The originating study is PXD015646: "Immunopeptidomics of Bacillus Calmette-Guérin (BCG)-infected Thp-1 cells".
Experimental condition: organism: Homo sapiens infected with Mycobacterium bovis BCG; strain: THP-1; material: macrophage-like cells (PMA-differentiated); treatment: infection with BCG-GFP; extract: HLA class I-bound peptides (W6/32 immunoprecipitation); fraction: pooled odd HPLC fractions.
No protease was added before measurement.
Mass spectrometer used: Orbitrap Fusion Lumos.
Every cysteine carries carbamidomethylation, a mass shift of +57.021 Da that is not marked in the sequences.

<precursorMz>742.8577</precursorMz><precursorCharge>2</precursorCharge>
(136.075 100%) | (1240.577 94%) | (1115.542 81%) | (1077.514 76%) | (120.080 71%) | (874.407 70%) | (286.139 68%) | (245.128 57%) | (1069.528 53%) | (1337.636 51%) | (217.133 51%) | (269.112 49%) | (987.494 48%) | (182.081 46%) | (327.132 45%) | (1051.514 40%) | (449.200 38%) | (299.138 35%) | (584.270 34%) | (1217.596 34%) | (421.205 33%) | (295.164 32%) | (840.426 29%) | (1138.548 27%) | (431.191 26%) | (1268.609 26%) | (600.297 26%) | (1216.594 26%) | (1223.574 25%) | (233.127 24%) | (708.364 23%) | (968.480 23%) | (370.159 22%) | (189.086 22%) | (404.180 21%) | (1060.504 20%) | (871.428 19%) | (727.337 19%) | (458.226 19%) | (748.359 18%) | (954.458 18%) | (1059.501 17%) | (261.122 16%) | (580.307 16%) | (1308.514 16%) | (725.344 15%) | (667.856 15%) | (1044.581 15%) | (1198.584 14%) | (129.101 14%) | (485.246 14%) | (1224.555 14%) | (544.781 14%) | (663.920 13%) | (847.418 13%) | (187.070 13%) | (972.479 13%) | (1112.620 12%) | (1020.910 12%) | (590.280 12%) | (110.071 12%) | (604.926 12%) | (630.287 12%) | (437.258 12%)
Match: FPYSLEHLQTSY [0.99]
Modified residues: none
Theoretical neutral mass: 1483.6983 Da
Mass error: +1.7 ppm
Explained intensity: 55%
Cleavages seen: 9 of 11
Measured neutral mass: 1483.701 Da
Fragment ions: 110.071 imm. H; 120.080 imm. F; 136.075 imm. Y; 182.081 y1; 189.086 internal-TS; 217.133 a2; 233.127 internal-PY-CO; 245.128 b2; 261.122 internal-PY; 269.112 y2; 370.159 y3; 485.246 b8-H2O++; 590.280 internal-PYSLE; 727.337 internal-PYSLEH; 748.359 y6; 874.407 b7; 972.479 y8-H2O; 987.494 b8; 1059.501 y9-H2O; 1060.504 y9-H2O 13C; 1077.514 y9; 1115.542 b9; 1198.584 b10-H2O; 1216.594 b10; 1217.596 b10 13C; 1240.577 y10; 1337.636 y11